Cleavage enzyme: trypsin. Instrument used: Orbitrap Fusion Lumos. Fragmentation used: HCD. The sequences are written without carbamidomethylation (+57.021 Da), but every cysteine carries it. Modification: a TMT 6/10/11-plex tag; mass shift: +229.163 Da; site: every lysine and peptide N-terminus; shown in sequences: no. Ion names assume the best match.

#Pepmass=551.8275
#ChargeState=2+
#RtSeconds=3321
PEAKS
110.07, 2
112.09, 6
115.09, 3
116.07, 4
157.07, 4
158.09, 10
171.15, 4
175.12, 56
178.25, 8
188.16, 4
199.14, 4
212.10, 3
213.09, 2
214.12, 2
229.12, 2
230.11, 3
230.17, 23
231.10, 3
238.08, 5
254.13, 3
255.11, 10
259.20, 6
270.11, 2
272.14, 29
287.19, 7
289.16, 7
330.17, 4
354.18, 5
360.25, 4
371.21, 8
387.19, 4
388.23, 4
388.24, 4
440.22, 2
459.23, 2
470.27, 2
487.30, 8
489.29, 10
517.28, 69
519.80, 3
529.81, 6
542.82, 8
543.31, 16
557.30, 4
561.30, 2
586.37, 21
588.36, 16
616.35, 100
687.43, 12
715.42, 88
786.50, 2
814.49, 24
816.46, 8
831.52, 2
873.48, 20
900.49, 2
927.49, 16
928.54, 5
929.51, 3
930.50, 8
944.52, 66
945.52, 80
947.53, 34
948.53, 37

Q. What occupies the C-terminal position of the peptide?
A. Residue: arginine (R).

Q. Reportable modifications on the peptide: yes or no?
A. None.

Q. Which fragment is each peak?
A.
  175.12 y1
  289.16 y2
  388.23 y3
  487.30 y4
  586.37 y5
  816.46 y7
  287.19 b1
  388.24 b2
  517.28 b3
  616.35 b4
  715.42 b5
  814.49 b6
  928.54 b7
  158.09 y1-NH3
  272.14 y2-NH3
  371.21 y3-NH3
  470.27 y4-NH3
  259.20 a1
  360.25 a2
  489.29 a3
  588.36 a4
  687.43 a5
  786.50 a6
  542.82 precursor-H2O++
  543.31 precursor-NH3++
  171.15 int. VV-CO
  199.14 int. VV
  213.09 int. TE-H2O
  214.12 int. VN
  229.12 int. EV
  231.10 int. TE
  330.17 int. TEV
  112.09 immonium R-NH3
  230.17 whole tag

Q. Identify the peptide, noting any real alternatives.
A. GTEVVVNR
Confidence in the match: 0.99

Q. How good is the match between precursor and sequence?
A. theoretical_mz=551.8245; error=+5.4 ppm.

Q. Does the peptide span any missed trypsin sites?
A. No, none.

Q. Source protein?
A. Uncharacterized protein (Dhaf_1524, B8FP51), residues 149 to 156.

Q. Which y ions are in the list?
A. y1, y2, y3, y4, y5 and y7.